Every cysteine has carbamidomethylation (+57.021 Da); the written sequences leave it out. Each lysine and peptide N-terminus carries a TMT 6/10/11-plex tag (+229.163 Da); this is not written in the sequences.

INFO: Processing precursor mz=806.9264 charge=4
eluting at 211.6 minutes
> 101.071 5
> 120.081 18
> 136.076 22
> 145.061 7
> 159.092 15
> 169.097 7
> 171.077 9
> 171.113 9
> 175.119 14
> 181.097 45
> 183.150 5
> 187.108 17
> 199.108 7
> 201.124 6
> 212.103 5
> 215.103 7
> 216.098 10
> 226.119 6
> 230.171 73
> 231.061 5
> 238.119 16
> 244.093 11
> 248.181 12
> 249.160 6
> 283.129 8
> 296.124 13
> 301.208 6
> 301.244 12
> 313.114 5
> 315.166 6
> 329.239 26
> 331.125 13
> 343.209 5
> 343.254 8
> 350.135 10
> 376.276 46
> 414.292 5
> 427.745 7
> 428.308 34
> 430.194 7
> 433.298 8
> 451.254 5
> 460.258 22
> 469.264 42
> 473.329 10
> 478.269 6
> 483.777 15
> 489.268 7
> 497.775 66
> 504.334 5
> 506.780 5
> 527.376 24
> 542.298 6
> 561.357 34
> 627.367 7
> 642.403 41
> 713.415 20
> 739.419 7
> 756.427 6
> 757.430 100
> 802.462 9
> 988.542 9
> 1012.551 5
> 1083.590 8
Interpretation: VVVDDPTGAVSGADVIYADVWASM(ox)GQK 0.85; something else 0.15
Chemical formula: C137[13C]8H228N32[15N]2O46S; Theoretical neutral mass: 3223.6477 Da; Bonds covered: 10 of 26; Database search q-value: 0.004
Interpreted peaks: 757.430 (b5) | 230.171 (whole tag) | 376.276 (y1) | 642.403 (b4) | 561.357 (y3) | 428.308 (b2) | 329.239 (b1) | 527.376 (b3) | 136.076 (imm(Y)) | 159.092 (imm(W)) | 331.125 (int. SGAD) | 301.244 (a1) | 244.093 (int. GAD) | 350.135 (int. YAD) | 216.098 (int. SGA) | 802.462 (y6-64) | 988.542 (y7-64) | 1083.590 (b9) | 739.419 (b5-18) | 315.166 (int. GAVS) | 1012.551 (b8) | 504.334 (y2) | 101.071 (imm(Q))

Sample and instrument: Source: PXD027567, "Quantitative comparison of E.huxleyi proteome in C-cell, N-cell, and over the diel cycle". Species: Emiliania huxleyi. Digestion enzyme: trypsin. Instrument: Q Exactive HF, HCD.